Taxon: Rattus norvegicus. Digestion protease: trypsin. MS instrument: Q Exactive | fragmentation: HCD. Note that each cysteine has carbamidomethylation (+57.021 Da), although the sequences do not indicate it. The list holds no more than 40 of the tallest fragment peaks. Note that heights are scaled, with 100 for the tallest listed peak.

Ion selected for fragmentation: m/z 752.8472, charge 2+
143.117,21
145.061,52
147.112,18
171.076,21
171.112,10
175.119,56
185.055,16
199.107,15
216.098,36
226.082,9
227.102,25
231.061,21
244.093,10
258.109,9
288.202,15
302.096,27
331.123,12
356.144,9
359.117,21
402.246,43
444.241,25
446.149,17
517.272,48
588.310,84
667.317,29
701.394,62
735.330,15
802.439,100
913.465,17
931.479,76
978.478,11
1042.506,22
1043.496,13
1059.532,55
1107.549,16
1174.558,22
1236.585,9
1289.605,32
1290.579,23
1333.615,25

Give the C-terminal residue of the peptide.
R, that is, arginine.

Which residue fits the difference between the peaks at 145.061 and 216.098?
The distance between the peaks is 71.037, which fits the residue mass of alanine (A), 71.037.

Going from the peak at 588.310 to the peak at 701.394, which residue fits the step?
Spacing 113.084 -> leucine or isoleucine (L/I), residue mass 113.084.

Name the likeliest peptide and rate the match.
SGAN(+0.98)DQETLADNIR
Chance of being right: 0.99

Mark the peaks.
m/z 175.119: y1 +R
m/z 288.202: y2 +I
m/z 402.246: y3 +N
m/z 517.272: y4 +D
m/z 588.310: y5 +A
m/z 701.394: y6 +L
m/z 802.439: y7 +T
m/z 931.479: y8 +E
m/z 1059.532: y9 +Q
m/z 1174.558: y10 +D
m/z 1289.605: y11 +N(+0.98)
m/z 145.061: b2 +SG
m/z 216.098: b3 +A
m/z 331.123: b4 +N(+0.98)
m/z 446.149: b5 +D
m/z 913.465: y8-H2O
m/z 1042.506: y9-NH3
m/z 231.061: int(N(+0.98)D)
m/z 244.093: int(DQ)
m/z 258.109: int(QE)
m/z 302.096: int(AN(+0.98)D)
m/z 359.117: int(N(+0.98)DQ)

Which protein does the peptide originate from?
2-Hydroxyacid oxidase 1 (Hao1, B0BNF9), residues 29 to 42.

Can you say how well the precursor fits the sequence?
Calculated m/z: 752.8473; error: -0.2 ppm.

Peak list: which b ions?
b2, b3, b4 and b5.

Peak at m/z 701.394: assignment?
That's y6 at m/z 701.394, in other words the last 6 residues (LADNIR), charge 1+.